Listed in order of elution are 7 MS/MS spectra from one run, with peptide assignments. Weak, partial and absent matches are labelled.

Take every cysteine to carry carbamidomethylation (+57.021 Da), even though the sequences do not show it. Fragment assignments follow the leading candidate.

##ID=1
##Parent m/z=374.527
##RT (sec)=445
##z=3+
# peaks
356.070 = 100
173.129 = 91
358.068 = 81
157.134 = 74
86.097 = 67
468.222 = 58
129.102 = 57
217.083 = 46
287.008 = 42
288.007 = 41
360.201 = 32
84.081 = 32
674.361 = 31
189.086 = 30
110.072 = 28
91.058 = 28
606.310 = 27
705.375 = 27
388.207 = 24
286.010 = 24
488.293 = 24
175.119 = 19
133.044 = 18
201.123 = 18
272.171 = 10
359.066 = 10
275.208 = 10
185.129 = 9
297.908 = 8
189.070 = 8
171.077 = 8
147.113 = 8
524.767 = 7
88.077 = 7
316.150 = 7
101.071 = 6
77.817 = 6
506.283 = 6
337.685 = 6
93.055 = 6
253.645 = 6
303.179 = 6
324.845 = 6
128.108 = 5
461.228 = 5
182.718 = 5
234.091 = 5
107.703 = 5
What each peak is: 175.12: y1 +R, 303.18: y3 +AG, 360.20: y4 +G, 488.29: y5 +K, 674.36: y7 +GE, 337.69: y7²⁺, 388.21: y8²⁺ +T, 468.22: y9²⁺ +C, 524.77: y10²⁺ +L, 185.13: b2 +AL, 157.13: a2, 84.08: K-NH3 immonium, 86.10: L/I immonium, 133.04: C(cam) immonium
Interpretation: ALCTGEKGAGR via the M+2 peak, 0.99
Molecular formula: C44H78N16O16S
Monoisotopic mass: 1118.5502 Da

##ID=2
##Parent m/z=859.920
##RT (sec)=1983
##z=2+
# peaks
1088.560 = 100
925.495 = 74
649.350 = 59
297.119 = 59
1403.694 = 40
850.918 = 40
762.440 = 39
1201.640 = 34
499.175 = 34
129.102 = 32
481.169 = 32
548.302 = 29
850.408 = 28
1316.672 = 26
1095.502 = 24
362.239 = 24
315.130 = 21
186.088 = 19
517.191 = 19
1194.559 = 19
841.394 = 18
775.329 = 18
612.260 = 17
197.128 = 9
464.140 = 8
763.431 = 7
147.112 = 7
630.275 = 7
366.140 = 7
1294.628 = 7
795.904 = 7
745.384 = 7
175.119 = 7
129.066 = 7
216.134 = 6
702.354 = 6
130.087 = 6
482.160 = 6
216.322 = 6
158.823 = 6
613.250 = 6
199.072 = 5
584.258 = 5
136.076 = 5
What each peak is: 147.11: y1 +K, 362.24: y3 +SK, 548.30: y5 +GE, 649.35: y6 +T, 762.44: y7 +I, 925.50: y8 +Y, 1088.56: y9 +Y, 1201.64: y10 +I, 1316.67: y11 +D, 1403.69: y12 +S, 702.35: y12²⁺, 315.13: b3 +EGQ, 517.19: b5 +SD, 630.28: b6 +I, 129.10: y1-H2O, 130.09: y1-NH3, 297.12: b3-H2O, 499.18: b5-H2O, 612.26: b6-H2O, 613.25: b6-NH3, 775.33: b7-H2O, 850.41: parent-H2O²⁺, 186.09: int. GQ, 216.13: int. SK, 136.08: Y immonium
Interpretation: EGQSDIYYITGESKK via the M+1 peak, 0.99
Molecular formula: C75H116N18O28
Monoisotopic mass: 1716.8206 Da

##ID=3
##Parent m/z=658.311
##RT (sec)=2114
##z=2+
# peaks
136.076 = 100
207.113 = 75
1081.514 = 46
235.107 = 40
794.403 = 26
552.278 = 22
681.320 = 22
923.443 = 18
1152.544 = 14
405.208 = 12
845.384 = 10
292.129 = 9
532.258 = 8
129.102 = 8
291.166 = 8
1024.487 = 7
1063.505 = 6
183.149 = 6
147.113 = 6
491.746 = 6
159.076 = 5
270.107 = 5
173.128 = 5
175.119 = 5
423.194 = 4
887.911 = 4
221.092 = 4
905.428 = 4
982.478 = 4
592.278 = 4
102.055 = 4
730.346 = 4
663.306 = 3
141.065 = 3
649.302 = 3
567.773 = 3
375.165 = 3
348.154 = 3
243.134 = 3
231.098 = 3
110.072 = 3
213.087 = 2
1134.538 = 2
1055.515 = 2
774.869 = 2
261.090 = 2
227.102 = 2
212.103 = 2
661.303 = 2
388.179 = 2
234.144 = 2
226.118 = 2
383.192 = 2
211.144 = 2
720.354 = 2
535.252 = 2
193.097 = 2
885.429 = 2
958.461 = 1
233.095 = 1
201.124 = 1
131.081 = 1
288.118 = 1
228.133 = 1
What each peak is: none
Interpretation: unknown

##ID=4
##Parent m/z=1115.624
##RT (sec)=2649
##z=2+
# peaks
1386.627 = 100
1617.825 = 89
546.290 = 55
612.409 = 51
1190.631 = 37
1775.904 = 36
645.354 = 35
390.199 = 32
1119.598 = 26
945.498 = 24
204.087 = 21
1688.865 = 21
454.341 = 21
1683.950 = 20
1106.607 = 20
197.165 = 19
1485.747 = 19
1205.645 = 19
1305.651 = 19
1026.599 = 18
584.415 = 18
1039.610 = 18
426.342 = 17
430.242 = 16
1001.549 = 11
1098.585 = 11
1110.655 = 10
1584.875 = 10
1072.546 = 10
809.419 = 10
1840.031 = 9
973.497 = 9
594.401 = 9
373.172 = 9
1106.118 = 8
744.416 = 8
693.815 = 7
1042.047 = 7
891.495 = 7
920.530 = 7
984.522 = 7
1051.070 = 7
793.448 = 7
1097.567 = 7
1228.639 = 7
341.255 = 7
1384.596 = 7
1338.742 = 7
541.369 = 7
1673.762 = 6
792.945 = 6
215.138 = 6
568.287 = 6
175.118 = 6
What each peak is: 390.20: y3 +NEK, 546.29: y5 +GV, 645.35: y6 +V, 744.42: y7 +V, 891.50: y8 +F, 1119.60: y10 +PM, 1190.63: y11 +A, 1305.65: y12 +D, 1617.83: y15 +PSK, 809.42: y15²⁺, 1688.87: y16 +A, 1775.90: y17 +S, 1001.55: y19²⁺ +II, 1051.07: y20²⁺ +V, 341.26: b3 +KVI, 454.34: b4 +I, 541.37: b5 +S, 612.41: b6 +A, 1039.61: b10, 1110.66: b11 +A, 1338.74: b13 +PM, 1584.88: b15 +FV, 792.95: b15²⁺, 1683.95: b16 +V, 1840.03: b18 +GV, 920.53: b18²⁺, 373.17: y3-NH3, 594.40: b6-H2O, 426.34: a4, 584.42: a6, 1106.12: parent-H2O²⁺, 1106.61: parent-NH3²⁺, 793.45: b15²⁺+i
Interpretation: KVIISAPSKDAPMFVVGVNEK via the M+1 peak, 0.99
Molecular formula: C101H169N25O29S
Monoisotopic mass: 2228.2239 Da

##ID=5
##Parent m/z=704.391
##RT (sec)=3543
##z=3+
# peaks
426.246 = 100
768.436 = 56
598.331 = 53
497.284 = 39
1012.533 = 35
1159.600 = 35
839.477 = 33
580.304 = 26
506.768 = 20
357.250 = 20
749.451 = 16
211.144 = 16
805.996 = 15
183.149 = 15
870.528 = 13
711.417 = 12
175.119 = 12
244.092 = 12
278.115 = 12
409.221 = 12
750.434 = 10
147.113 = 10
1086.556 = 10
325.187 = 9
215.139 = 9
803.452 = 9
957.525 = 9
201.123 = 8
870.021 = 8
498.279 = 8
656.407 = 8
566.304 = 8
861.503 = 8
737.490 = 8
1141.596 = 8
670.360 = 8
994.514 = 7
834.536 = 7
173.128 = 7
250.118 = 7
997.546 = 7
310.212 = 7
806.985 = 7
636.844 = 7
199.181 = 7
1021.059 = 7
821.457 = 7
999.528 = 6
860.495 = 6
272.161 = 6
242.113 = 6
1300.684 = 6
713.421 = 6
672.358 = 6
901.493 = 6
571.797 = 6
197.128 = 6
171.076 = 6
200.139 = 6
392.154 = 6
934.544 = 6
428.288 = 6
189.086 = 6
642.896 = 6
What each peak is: 175.12: y1 +R, 426.25: y4 +PPG, 497.28: y5 +A, 598.33: y6 +T, 711.42: y7 +L, 768.44: y8 +G, 839.48: y9 +A, 1012.53: b10, 506.77: b10²⁺, 1159.60: b11 +F, 580.30: b11²⁺, 636.84: b12²⁺ +I, 672.36: b13²⁺ +A, 409.22: y4-NH3, 821.46: y9-H2O, 934.54: y10-H2O, 860.50: y17-NH3²⁺, 994.51: b10-H2O, 1141.60: b11-H2O, 189.09: a2, 197.13: int. PV, 215.14: int. LT, 272.16: int. E[Methyl]K
Interpretation: ESGTE[Methyl]KPVVAFIAGLTAPPGR, 0.15; or E[Methyl]SGTEKPVVAFIAGLTAPPGR, 0.15; or ESGTEK[Methyl]PVVAFIAGLTAPPGR, 0.05; or other, 0.65

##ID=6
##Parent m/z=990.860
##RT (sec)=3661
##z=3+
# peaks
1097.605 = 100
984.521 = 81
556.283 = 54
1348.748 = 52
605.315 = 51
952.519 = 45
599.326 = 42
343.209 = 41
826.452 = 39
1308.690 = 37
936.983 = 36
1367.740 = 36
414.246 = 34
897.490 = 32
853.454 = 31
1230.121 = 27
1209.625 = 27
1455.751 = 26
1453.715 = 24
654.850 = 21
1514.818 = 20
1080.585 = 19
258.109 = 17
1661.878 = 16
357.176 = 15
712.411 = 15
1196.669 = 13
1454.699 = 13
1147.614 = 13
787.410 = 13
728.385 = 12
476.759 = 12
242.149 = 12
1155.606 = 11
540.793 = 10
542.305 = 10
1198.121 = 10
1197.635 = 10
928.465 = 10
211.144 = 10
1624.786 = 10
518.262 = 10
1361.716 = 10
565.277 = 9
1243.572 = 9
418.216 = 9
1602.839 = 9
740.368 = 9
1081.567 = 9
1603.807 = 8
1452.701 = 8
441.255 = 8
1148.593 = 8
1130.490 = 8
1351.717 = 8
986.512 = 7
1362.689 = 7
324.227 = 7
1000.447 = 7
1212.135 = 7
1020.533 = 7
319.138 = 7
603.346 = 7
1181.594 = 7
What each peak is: 343.21: y3 +PAR, 414.25: y4 +A, 542.31: y5 +Q, 599.33: y6 +G, 712.41: y7 +L, 826.45: y8 +N, 897.49: y9 +A, 984.52: y10 +S, 1097.61: y11 +L, 1196.67: y12 +V, 1367.74: y14 +GN, 1514.82: y15 +F, 1661.88: y16 +F, 441.26: b4, 556.28: b5 +D, 740.37: b7 +PS, 853.45: b8 +L, 952.52: b9 +V, 476.76: b9²⁺, 1080.59: b10 +Q, 540.79: b10²⁺, 1209.63: b11 +E, 605.32: b11²⁺, 1308.69: b12 +V, 654.85: b12²⁺, 1455.75: b13 +F, 728.39: b13²⁺, 1602.84: b14 +F, 936.98: b17²⁺ +GNV, 928.47: b17-NH3²⁺, 258.11: int. QE, 319.14: int. FGN, 357.18: int. VQE
Interpretation: RANVDPSLVQEVFFGNVLSANLGQAPAR via the M+1 peak, 0.90
Molecular formula: C131H209N39O40
Monoisotopic mass: 2968.5519 Da

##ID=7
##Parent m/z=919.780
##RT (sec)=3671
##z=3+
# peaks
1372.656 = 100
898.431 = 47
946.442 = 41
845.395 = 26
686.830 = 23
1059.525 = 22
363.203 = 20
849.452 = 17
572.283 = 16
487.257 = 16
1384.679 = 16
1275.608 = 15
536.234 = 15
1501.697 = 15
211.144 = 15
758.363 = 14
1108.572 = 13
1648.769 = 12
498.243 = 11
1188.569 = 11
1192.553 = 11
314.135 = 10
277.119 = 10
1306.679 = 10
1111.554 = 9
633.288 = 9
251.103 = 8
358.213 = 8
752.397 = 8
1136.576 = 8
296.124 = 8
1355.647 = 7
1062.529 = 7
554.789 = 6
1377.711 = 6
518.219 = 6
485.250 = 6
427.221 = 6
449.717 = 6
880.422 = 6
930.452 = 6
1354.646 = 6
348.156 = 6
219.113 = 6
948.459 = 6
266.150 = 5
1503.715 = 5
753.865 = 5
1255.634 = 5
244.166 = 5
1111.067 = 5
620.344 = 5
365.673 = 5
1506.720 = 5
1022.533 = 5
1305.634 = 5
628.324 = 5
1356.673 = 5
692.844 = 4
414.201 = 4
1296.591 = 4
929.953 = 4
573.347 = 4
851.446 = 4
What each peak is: 485.25: y3 +FYR, 572.28: y4 +S, 758.36: y5 +W, 845.40: y6 +S, 1372.66: y11, 686.83: y11²⁺, 1501.70: y12 +E, 1648.77: y13 +F, 929.95: y15²⁺ +PL, 1062.53: y18²⁺ +PPA, 536.23: b4, 633.29: b5 +P, 365.67: b6²⁺ +P, 414.20: b7²⁺ +P, 898.43: b8 +A, 449.72: b8²⁺, 498.24: b9²⁺ +P, 1108.57: b10 +L, 554.79: b10²⁺, 1255.63: b11 +F, 628.32: b11²⁺, 1384.68: b12 +E, 692.84: b12²⁺, 1354.65: y11-H2O, 518.22: b4-H2O, 880.42: b8-H2O, 251.10: a2, 211.14: int. PL, 266.15: int. PPA, 277.12: int. FE, 358.21: int. PLF, 363.20: int. PPPA, 487.26: int. PLFE, 930.45: y15²⁺+i, 1355.65: y11-H2O+i
Interpretation: DYKEPPPAPLFEPGELMSWSFYR via the M+1 peak, 0.99
Molecular formula: C131H182N28O36S
Monoisotopic mass: 2755.2992 Da

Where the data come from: Enzyme used for proteolysis: trypsin. Instrument for these spectra: Q Exactive HF.